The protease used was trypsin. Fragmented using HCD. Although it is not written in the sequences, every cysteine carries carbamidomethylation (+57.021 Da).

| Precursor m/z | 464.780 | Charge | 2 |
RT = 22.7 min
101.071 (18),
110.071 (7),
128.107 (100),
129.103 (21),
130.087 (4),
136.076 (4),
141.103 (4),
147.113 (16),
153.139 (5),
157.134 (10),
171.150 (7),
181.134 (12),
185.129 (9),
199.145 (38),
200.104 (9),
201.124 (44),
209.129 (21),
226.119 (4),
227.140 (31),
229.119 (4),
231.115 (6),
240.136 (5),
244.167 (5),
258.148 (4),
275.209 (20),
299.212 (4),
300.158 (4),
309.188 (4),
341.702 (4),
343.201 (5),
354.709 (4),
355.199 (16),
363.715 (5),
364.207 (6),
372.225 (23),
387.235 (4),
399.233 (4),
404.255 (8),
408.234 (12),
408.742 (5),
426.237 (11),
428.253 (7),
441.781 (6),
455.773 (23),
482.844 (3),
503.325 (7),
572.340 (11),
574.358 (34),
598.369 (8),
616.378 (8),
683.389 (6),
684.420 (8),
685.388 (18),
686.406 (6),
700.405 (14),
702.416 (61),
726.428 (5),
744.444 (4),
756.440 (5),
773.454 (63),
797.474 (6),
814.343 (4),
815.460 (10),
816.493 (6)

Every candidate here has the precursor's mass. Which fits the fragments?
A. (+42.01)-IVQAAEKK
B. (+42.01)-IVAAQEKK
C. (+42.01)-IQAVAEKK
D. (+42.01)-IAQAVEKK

D
Matches (b and y ions) = 5 for A, 5 for B, 7 for C and 11 for D.

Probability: 0.90
Ions assigned: 147.11 = y1 | 275.21 = y2 | 404.26 = y3 | 503.33 = y4 | 574.36 = y5 | 702.42 = y6 | 773.45 = y7 | 387.24 = y7^2+ | 227.14 = b2 | 355.20 = b3 | 426.24 = b4 | 129.10 = y1-18 | 130.09 = y1-17 | 685.39 = y6-17 | 343.20 = y6-17^2+ | 209.13 = b2-18 | 128.11 = a1 | 199.15 = a2 | 455.77 = precursor-18^2+ | 200.10 = internal AQ | 201.12 = internal VE-28 | 229.12 = internal VE | 240.14 = internal EK-18 | 258.15 = internal EK | 300.16 = internal AVE | 428.25 = internal AVEK | 101.07 = immonium Q